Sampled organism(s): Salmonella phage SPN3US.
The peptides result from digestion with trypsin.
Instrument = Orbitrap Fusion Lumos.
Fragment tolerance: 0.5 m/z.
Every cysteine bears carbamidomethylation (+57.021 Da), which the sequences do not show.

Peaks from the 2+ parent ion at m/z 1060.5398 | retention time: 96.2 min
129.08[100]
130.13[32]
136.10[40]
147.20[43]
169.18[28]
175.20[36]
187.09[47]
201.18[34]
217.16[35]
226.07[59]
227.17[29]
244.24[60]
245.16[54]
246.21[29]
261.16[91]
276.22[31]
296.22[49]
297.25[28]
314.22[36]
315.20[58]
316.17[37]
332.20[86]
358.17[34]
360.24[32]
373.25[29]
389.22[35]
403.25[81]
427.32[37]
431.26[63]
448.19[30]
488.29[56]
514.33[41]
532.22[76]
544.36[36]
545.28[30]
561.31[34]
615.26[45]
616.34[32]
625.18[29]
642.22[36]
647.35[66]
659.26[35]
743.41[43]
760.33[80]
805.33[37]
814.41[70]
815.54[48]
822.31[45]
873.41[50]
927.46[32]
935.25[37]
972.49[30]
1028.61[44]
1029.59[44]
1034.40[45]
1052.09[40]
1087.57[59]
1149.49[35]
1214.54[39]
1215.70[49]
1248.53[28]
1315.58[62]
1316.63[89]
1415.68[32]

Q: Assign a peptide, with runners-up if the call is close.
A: LMGEQFVTGETIAQALANAR (confident, 99%)

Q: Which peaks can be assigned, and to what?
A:
* 814.41 = y8+
* 431.26 = y4+ or b4+
* 1315.58 = y13+
* 615.26 = y6+
* 1028.61 = y10+
* 743.41 = y7+
* 1214.54 = y12+
* 805.33 = b7+
* 175.20 = y1+
* 544.36 = y5+
* 217.16 = a2+
* 927.46 = y9+
* 360.24 = y3+

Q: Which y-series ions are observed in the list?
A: y1, y3, y5, y6, y7, y8, y9, y10, y12 and y13.